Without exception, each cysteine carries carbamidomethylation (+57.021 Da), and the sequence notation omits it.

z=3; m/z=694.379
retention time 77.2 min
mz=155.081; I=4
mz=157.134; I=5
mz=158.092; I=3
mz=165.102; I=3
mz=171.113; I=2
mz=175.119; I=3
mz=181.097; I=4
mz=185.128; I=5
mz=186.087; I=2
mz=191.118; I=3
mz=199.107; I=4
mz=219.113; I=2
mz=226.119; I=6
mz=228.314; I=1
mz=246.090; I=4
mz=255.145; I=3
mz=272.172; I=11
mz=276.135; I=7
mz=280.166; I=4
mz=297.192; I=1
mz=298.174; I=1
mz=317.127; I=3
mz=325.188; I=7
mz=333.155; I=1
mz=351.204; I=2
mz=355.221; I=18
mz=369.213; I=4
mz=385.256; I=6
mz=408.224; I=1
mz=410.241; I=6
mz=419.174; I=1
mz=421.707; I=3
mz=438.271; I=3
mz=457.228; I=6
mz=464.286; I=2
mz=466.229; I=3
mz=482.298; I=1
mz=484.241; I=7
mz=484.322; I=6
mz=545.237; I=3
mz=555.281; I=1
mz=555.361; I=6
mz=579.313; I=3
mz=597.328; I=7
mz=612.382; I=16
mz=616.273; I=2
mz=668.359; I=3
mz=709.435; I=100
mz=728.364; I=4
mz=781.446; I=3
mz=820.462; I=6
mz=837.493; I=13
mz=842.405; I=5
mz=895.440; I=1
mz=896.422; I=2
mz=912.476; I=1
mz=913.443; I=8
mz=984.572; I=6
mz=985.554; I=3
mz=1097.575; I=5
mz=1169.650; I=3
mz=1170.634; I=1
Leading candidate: IAPTVADLMNAFQPGAVIPR [0.98]
PTMs: none | Source protein: Fumarylacetoacetate hydrolase family protein (xylX, A0A0H3C4T2) | Position in protein: 42-61
Peak assignments:
175.119 → y1
272.172 → y2
385.256 → y3
484.322 → y4
555.361 → y5
612.382 → y6
709.435 → y7
355.221 → y7++
837.493 → y8
1169.650 → y11
185.128 → b2
482.298 → b5
668.359 → b7
781.446 → b8
1097.575 → b11
158.092 → y1-NH3
255.145 → y2-NH3
820.462 → y8-NH3
464.286 → b5-H2O
157.134 → a2
155.081 → PG internal
171.113 → VA internal
181.097 → PT-H2O internal
186.087 → NA internal
191.118 → AF-CO internal
199.107 → PT internal
219.113 → AF internal
226.119 → QP internal
246.090 → MN internal
276.135 → FQ internal
280.166 → PTV-H2O internal
298.174 → PTV internal
317.127 → MNA internal
325.188 → PGAV internal
333.155 → NAF internal
369.213 → APTV internal
438.271 → PGAVI internal
484.241 → PTVAD internal
597.328 → PTVADL internal

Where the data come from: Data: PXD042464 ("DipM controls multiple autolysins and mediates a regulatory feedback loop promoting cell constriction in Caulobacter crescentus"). The specimen is from Caulobacter vibrioides. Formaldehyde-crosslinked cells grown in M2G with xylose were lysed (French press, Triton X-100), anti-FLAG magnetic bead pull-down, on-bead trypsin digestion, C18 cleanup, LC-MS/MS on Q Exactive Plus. Sample conditions: strain: NA1000 derivative; material: cells; extract: anti-FLAG co-immunoprecipitation after formaldehyde crosslinking. The enzyme used for digestion was trypsin. MS instrument: Q Exactive Plus | fragmentation: HCD.